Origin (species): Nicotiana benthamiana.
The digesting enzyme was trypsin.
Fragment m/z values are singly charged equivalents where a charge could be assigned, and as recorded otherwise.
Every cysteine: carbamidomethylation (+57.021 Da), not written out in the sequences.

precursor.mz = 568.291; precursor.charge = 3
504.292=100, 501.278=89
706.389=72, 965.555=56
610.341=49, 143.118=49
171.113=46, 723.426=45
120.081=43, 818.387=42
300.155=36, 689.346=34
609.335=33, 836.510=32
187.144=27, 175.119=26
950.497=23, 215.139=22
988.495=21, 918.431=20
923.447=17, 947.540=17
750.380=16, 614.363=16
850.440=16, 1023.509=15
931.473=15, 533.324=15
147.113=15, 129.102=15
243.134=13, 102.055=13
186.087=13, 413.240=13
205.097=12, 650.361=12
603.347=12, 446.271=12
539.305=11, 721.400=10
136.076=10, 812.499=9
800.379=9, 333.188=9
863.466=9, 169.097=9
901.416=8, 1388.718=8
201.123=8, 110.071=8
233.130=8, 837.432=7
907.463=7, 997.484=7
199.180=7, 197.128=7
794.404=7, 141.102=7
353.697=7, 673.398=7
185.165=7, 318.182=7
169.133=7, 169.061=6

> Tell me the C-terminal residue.
That is arginine (R).

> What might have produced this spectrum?
IHGTQLAEM[Oxidation]PYIGTR (near certain)

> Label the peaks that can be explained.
{"E immonium": 102.055, "H immonium": 110.071, "Y immonium": 136.076, "y1": 175.119, "y3": 333.188, "y6^2+": 353.697, "y4": 446.271, "y5": 609.335, "b6": 650.361, "y12-H2O^2+": 689.346, "y6": 706.389, "b7": 721.400, "b8": 850.440, "b9": 997.484, "y13-CH4SO": 1388.718}

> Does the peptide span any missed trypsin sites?
Zero.

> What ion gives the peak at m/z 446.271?
The ion y4 gives the peak at m/z 446.271; it corresponds to the last 4 residues (IGTR), charge 1+.

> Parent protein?
Uncharacterized protein LOC104223644 (LOC104223644, A0A1U7WFJ9, Nicotiana sylvestris), residues 928 to 942; it is shared, with other genes numbering 2.